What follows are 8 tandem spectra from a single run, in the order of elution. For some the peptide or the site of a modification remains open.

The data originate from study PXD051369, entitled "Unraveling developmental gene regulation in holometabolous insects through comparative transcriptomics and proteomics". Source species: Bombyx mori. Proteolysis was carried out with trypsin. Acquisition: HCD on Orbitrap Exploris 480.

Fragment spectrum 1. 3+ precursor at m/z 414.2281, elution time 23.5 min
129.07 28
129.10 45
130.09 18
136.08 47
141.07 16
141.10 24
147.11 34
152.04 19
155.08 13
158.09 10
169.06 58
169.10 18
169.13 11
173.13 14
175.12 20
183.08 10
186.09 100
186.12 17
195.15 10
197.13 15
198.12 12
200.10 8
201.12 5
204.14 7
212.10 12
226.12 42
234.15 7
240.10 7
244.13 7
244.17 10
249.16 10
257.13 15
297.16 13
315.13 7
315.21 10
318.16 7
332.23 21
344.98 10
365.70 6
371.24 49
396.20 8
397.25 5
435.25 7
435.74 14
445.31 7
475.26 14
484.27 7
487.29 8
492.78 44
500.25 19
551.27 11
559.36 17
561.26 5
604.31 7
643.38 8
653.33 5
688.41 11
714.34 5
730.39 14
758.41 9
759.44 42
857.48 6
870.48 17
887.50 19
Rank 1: GQAPQAENLK[Carbamidomethyl]K
Est. probability: 75%
Other contenders: something unlisted (25%)
Measured neutral mass: 1239.662 Da
Peak labels:
b2 186.09
b2-NH3 169.06
y1-H2O 129.10
y8²⁺ 492.78
y6 759.44
PQ internal 226.12
y1 147.11
AP-CO internal 141.10
y2 332.23
y7 887.50
AP internal 169.10
y1-NH3 130.09
y7-NH3 870.48
y4 559.36
b3 257.13
y7-NH3²⁺ 435.74
QAP internal 297.16
PQ-CO internal 198.12
y5 688.41
a2 158.09
y2-NH3 315.21
QA internal 200.10
y3 445.31
AEN internal 315.13
y7-H2O²⁺ 435.25
y8-NH3²⁺ 484.27
b3-NH3 240.10

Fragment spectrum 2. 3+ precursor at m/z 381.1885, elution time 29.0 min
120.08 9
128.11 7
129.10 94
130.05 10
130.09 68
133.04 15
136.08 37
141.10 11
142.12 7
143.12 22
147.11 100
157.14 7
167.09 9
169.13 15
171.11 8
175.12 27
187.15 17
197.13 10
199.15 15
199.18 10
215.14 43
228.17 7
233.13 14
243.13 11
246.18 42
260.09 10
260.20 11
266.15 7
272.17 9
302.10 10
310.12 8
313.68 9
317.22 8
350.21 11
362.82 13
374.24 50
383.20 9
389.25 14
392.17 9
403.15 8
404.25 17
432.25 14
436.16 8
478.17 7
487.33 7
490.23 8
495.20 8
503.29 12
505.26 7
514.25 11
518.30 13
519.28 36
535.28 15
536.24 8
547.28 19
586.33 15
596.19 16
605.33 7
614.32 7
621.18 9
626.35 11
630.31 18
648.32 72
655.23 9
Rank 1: NDH[Carbamidomethyl]AC[Carbamidomethyl]LGAVK
Est. probability: 50%
Other contenders: [Carbamidomethyl]-NDHAC[Carbamidomethyl]LGAVK (15%); ND[Carbamidomethyl]HAC[Carbamidomethyl]LGAVK (10%); something unlisted (25%)
Measured neutral mass: 1140.544 Da
Peak labels (first sequence):
y1 147.11
y1-H2O 129.10
y1-NH3 130.09
y4 374.24
y2 246.18
imm(C(cam)) 133.04
b5 655.23
y3 317.22
b4 495.20
y2-H2O 228.17
b4-NH3 478.17
y5 487.33

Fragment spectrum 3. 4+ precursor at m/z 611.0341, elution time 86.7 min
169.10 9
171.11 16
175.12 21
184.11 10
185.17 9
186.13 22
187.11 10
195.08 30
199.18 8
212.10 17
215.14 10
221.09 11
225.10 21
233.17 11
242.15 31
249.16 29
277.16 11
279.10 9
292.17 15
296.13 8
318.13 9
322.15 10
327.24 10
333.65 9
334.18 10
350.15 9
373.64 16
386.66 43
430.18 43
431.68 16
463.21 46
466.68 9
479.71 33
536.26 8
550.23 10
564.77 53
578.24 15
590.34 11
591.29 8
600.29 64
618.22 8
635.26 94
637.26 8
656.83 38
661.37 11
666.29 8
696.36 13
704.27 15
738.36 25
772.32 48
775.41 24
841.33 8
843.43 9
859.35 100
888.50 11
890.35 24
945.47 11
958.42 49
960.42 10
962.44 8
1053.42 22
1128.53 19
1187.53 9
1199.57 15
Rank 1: NPTN[Deamidated]SHQWYLAGIVSHGDGC[Carbamidomethyl]AR
Est. probability: 65%
Other contenders: NPTNSHQ[Deamidated]WYLAGIVSHGDGC[Carbamidomethyl]AR (20%); something unlisted (15%)
Measured neutral mass: 2440.107 Da
Peak labels (first sequence):
y8 859.35
y6 635.26
y12²⁺ 600.29
y11²⁺ 564.77
y9 958.42
y7 772.32
y4 463.21
y7²⁺ 386.66
y8²⁺ 430.18
y13²⁺ 656.83
y9²⁺ 479.71
LAG internal 242.15
b2-NH3 195.08
YL-CO internal 249.16
y14²⁺ 738.36
y1 175.12
SH internal 225.10
y11 1128.53
b2 212.10
GI internal 171.11
y12 1199.57
y5 578.24
YL internal 277.16
VS internal 187.11
a2 184.11
WY internal 350.15
VS-H2O internal 169.10
b6-NH3²⁺ 318.13
y10²⁺ 536.26
b3-NH3 296.13

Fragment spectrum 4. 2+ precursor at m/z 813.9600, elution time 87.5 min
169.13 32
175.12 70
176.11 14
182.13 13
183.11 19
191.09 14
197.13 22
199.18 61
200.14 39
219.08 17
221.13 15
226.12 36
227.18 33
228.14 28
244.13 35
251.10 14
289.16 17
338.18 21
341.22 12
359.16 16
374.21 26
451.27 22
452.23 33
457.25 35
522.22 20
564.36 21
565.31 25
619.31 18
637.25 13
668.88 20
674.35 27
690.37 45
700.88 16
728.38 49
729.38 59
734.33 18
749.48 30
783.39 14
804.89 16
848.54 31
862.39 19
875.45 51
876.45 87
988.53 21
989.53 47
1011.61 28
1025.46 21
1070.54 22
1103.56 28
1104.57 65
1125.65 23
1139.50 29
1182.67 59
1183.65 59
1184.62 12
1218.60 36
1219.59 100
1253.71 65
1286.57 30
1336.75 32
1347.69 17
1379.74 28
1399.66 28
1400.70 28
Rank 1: LIM[Oxidation]AGNYVK[Carbamidomethyl]IIYR
Est. probability: 45%
Other contenders: LIM[Oxidation]AGNYVK[Carbamidomethyl]LIYR (45%)
Measured neutral mass: 1625.905 Da
Peak labels (first sequence):
y1 175.12
y10 1253.71
a2 199.18
y9 1182.67
b2 227.18
y11-CH4SO 1336.75
y6 848.54
y5 749.48
y7 1011.61
b3 374.21
y8 1125.65
y3 451.27
y4 564.36
y2 338.18
y11-CH4SO²⁺ 668.88
y11²⁺ 700.88

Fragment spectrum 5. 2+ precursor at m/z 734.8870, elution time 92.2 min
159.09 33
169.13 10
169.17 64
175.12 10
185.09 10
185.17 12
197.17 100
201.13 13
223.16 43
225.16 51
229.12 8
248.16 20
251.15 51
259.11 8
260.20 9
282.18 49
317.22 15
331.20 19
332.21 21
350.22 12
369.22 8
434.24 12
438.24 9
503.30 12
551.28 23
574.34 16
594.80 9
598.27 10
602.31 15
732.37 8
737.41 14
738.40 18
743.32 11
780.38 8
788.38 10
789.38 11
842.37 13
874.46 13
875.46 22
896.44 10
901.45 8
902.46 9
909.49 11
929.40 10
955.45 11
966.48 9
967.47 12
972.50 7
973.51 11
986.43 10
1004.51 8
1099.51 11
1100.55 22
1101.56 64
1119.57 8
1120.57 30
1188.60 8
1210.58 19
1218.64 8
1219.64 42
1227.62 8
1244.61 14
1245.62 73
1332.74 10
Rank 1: [Delta:H(2)C(2)]-VVGSPEHYAWGIK
Est. probability: 85%
Other contenders: something unlisted (15%)
Error: +5.7 ppm
Share of listed intensity explained: 31%
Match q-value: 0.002
Species: Bombyx mori
Measured neutral mass: 1467.759 Da
Peak labels:
a2 197.17
b2 225.16
b3 282.18
imm(W) 159.09
y9 1100.55
y5 574.34
y3 317.22
y11 1244.61
y6 737.41
y7 874.46
y4 503.30
PEHYA internal 598.27
y2 260.20
b9 966.48
b7 732.37
b4 369.22

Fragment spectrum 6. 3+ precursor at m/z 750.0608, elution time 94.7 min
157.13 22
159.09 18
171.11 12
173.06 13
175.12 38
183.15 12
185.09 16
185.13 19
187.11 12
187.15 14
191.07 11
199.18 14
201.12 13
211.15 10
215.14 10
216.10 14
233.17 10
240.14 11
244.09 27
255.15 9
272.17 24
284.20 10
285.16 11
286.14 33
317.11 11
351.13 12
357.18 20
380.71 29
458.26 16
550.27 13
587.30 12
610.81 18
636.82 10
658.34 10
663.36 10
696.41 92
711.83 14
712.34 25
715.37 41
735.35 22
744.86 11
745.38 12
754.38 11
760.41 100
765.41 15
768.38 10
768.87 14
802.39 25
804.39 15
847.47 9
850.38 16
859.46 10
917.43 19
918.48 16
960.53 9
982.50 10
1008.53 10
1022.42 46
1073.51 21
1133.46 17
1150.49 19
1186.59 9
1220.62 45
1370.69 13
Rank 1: GDATTLRPTC[Carbamidomethyl]ITTVPLIM[Oxidation]DR picked at isotope +1
Est. probability: 99%
Other contenders: none
Share of listed intensity explained: 32%
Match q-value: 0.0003
Measured neutral mass: 2247.161 Da (M+1 peak)
Peak labels:
y6 760.41
y6-CH4SO 696.41
y1 175.12
y6²⁺ 380.71
b3 244.09
b10 1073.51
a3 216.10
b13-H2O 1370.69
b2 173.06
y4 550.27
y5 663.36
b11 1186.59
y8 960.53

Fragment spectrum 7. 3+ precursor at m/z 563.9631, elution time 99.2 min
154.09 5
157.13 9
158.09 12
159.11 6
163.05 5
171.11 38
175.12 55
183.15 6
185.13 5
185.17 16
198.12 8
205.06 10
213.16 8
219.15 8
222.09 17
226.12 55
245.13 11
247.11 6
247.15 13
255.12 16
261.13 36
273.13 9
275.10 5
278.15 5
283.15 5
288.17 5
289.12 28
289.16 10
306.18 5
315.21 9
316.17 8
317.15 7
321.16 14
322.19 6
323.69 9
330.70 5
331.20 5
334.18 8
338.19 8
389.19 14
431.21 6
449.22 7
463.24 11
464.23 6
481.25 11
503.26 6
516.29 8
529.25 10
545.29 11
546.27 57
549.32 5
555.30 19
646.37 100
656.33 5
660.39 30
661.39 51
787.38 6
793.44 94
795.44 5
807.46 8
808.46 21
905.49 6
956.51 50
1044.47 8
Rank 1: LVFVSVDAAMMGHGVR picked at isotope +1
Est. probability: 45%
Other contenders: something unlisted (55%)
Measured neutral mass: 1688.867 Da (M+1 peak)
Peak labels:
y1 175.12
a2 185.17
y1-NH3 158.09
b2 213.16
y10 1044.47
y7 787.38
y6 656.33

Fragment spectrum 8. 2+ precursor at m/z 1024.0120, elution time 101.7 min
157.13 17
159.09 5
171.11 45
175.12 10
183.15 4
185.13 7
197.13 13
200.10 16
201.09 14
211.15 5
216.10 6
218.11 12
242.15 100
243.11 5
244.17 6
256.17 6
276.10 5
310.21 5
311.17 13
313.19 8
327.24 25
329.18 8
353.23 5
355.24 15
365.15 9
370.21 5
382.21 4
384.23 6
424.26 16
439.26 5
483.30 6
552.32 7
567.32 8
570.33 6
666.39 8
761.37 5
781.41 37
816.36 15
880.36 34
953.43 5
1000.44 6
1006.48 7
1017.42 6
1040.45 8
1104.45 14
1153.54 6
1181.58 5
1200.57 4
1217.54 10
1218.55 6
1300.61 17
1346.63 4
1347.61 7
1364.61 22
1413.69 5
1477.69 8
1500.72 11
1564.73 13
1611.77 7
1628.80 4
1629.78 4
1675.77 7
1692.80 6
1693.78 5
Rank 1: VAAIQSIFISHPTGEMM[Oxidation]QA
Est. probability: 85%
Other contenders: VAAIQSIFISHPTGEM[Oxidation]MQA (15%)
Error: +8.8 ppm
Share of listed intensity explained: 73%
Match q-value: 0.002
Measured neutral mass: 2046.009 Da
Peak labels (first sequence):
b3 242.15
b2 171.11
y8 880.36
a4 327.24
y12 1364.61
AI-CO internal 157.13
y12-CH4SO 1300.61
y2-H2O 200.10
b4 355.24
y8-CH4SO 816.36
y10 1104.45
y2-NH3 201.09
y14 1564.73
IQS-H2O internal 311.17
y2 218.11
y14-CH4SO 1500.72
y11 1217.54
y3 365.15
b7-NH3 666.39
y10-CH4SO 1040.45
IQS internal 329.18
AIQ internal 313.19
y13 1477.69
b6-H2O 552.32
y15-NH3 1675.77
AI internal 185.13
QS internal 216.10
b6 570.33
y9 1017.42
y15 1692.80
AAI internal 256.17
AAIQ internal 384.23
b5 483.30
y11-CH4SO 1153.54
M[Oxidation]Q internal 276.10
y13-CH4SO 1413.69
y9-CH4SO 953.43